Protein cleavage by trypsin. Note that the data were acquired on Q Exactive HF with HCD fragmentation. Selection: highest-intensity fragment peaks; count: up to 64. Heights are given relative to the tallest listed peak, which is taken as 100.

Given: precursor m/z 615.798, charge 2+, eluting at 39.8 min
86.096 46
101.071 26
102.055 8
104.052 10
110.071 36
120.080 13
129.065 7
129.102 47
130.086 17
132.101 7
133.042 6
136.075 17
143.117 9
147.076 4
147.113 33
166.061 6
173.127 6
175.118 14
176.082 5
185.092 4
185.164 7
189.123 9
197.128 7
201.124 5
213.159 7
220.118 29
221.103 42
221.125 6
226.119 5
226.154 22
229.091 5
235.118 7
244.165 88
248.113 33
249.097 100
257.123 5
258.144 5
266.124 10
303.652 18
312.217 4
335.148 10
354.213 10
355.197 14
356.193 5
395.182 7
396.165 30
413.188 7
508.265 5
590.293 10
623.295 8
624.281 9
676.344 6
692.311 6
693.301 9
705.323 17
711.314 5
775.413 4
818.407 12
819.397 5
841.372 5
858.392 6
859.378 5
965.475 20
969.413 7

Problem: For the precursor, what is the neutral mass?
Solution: Take the m/z, subtract 1.00728, multiply what remains by 2, and you get 1229.581 Da.

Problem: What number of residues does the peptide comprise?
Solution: 10 residues in total.

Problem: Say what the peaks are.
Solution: [(147.113, "y1 +K"), (244.165, "y2 +P"), (590.293, "y5 +SMQ"), (705.323, "y6 +D"), (818.407, "y7 +L"), (965.475, "y8 +F"), (266.124, "b2 +QH"), (413.188, "b3 +F"), (859.378, "b7"), (129.102, "y1-H2O"), (130.086, "y1-NH3"), (226.154, "y2-H2O"), (354.213, "y3-H2O"), (355.197, "y3-NH3"), (248.113, "b2-H2O"), (249.097, "b2-NH3"), (395.182, "b3-H2O"), (396.165, "b3-NH3"), (508.265, "b4-H2O"), (623.295, "b5-H2O"), (624.281, "b5-NH3"), (711.314, "b6-NH3"), (841.372, "b7-H2O"), (101.071, "a1"), (226.119, "internal QP"), (86.096, "imm. L/I"), (104.052, "imm. M"), (110.071, "imm. H"), (120.080, "imm. F")]

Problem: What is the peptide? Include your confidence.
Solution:
- QHFLDSMQPK [0.99]

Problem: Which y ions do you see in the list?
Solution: y1, y2, y5, y6, y7 and y8.

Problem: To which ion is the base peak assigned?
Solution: The signal at m/z 249.097 corresponds to b2-NH3, namely the first 2 residues (QH), charge 1+ after loss of ammonia.